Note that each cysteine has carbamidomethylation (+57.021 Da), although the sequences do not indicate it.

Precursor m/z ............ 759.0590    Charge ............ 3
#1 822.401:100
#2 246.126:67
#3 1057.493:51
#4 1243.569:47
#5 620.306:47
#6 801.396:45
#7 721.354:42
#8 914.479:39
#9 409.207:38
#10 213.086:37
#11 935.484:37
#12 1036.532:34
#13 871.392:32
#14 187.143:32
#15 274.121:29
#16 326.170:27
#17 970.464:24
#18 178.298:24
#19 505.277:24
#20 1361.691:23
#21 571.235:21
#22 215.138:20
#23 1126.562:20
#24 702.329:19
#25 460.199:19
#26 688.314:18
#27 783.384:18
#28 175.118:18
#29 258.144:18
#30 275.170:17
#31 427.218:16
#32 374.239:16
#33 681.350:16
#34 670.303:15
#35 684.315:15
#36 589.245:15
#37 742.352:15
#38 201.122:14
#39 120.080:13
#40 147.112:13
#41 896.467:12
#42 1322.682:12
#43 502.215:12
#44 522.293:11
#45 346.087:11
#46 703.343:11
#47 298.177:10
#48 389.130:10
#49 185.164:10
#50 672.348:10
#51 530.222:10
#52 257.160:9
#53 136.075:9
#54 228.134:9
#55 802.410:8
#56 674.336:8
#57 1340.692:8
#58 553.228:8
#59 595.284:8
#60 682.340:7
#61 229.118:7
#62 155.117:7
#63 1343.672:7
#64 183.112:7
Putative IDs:
#1 ITGDDSIVLPDLTITTN(deam)MVQK	almost certain
Molecular formula: C98H167N23O36S; Mass error: -5.0 ppm; Explained intensity: 62%; Cleavages seen: 16 of 20; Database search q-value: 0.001; Organism: Methanococcus maripaludis; Residues whose order the peaks leave open: I1-T2, G3-D5, P10-D11
Peak labels:
ion	m/z
y1+	147.112
y2+	275.170
y3+	374.239
y4+	505.277
y5+	620.306
y6+	721.354
y7+	822.401
y8+	935.484
y9+	1036.532
y12+	1361.691
y12++	681.350
b2+	215.138
b5+	502.215
b6+	589.245
b7+	702.329
b8+	801.396
b9+	914.479
b11+	1126.562
b13+	1340.692
y2-H2O+	257.160
y2-NH3+	258.144
y6-H2O+	703.343
y12-H2O+	1343.672
y12-H2O++	672.348
b6-H2O+	571.235
b7-H2O+	684.315
b8-H2O+	783.384
b9-H2O+	896.467
b13-H2O+	1322.682
a2+	187.143
a7+	674.336
int SI-H2O	183.112
int SI	201.122
int PD	213.086
int VQ	228.134
int DL	229.118
int LPD	326.170
int TGDD	389.130
int PDLT	427.218

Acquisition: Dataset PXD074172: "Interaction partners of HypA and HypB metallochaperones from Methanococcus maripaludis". The sample was obtained from Methanococcus maripaludis. Conditions of this sample: material: Strep-Tactin affinity-purified protein complexes. Proteins were digested with trypsin. Analysis was carried out on Orbitrap Fusion Lumos.